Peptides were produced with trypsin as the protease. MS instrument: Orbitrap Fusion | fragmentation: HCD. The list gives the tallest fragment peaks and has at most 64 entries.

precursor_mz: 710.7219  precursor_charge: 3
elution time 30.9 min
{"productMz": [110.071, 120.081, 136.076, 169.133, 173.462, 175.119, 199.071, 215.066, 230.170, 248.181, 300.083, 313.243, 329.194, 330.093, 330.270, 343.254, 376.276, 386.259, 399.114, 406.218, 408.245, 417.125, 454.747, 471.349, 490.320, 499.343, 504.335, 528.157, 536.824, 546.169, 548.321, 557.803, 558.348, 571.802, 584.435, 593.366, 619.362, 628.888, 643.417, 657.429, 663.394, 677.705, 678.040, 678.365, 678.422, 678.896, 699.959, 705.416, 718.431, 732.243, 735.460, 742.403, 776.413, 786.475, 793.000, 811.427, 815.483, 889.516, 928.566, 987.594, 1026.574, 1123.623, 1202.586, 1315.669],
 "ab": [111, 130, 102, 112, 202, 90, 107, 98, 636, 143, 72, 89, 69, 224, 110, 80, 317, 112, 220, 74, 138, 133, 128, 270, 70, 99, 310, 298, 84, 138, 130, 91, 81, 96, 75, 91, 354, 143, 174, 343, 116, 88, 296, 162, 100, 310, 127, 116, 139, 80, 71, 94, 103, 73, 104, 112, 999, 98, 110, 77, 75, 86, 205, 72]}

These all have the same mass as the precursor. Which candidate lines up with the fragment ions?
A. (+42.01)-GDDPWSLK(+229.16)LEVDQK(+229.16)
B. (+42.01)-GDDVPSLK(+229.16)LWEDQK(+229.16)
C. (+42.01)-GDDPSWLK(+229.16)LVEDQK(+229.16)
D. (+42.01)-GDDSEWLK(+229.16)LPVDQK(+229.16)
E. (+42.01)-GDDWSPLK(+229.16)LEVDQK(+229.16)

(+42.01)-GDDSEWLK(+229.16)LPVDQK(+229.16), candidate D.

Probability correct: 99%
Fragment ions: 215.066 [b2]; 230.170 [tag ion]; 330.093 [b3]; 376.276 [y1]; 399.114 [b4-H2O]; 408.245 [y5²⁺]; 417.125 [b4]; 471.349 [int(LK(+229.16))]; 504.335 [y2]; 528.157 [b5-H2O]; 546.169 [b5]; 584.435 [int(LK(+229.16)L)]; 619.362 [y3]; 643.417 [y7²⁺]; 657.429 [int(WLK(+229.16))]; 677.705 [y13³⁺]; 699.959 [y8²⁺]; 718.431 [y4]; 732.243 [b6]; 786.475 [int(EWLK(+229.16))]; 793.000 [y9²⁺]; 815.483 [y5]; 928.566 [y6]; 1202.586 [b8]; 1315.669 [b9]